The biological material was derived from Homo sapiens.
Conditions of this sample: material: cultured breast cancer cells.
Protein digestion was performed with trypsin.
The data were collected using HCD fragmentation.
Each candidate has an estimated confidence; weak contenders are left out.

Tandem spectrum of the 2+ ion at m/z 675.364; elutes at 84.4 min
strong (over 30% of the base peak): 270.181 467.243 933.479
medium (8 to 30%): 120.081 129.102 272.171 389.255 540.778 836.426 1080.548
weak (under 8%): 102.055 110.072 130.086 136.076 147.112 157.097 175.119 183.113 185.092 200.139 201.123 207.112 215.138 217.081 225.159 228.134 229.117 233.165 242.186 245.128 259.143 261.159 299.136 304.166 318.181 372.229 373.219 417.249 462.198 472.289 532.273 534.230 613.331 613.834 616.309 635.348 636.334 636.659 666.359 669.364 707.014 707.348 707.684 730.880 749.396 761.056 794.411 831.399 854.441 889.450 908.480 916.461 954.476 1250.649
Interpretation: VGIFPSNYVTPR
Match confidence: 99%
Modifications: none; Chemical formula: C63H96N16O17; Monoisotopic mass: 1348.7139 Da; Share of listed intensity explained: 80%; Protein: Mitogen-activated protein kinase kinase kinase 9 (MAP3K9, P80192); Location: 103-114; Species: Homo sapiens; Measured neutral mass: 1348.713 Da
Peaks accounted for:
- 120.081: imm. F
- 129.102: a2
- 136.076: imm. Y
- 157.097: b2
- 175.119: y1
- 183.113: int(VT-H2O)
- 185.092: int(PS)
- 201.123: int(VT)
- 233.165: int(IF-CO)
- 242.186: a3
- 245.128: int(FP)
- 261.159: int(IF)
- 270.181: b3
- 272.171: y2
- 299.136: int(PSN)
- 318.181: int(GIF)
- 373.219: y3
- 389.255: a4
- 417.249: b4
- 462.198: int(PSNY)
- 467.243: y8²⁺
- 472.289: y4
- 540.778: y9²⁺
- 635.348: y5
- 666.359: precursor-H2O²⁺
- 749.396: y6
- 836.426: y7
- 933.479: y8
- 1080.548: y9
- 1250.649: y11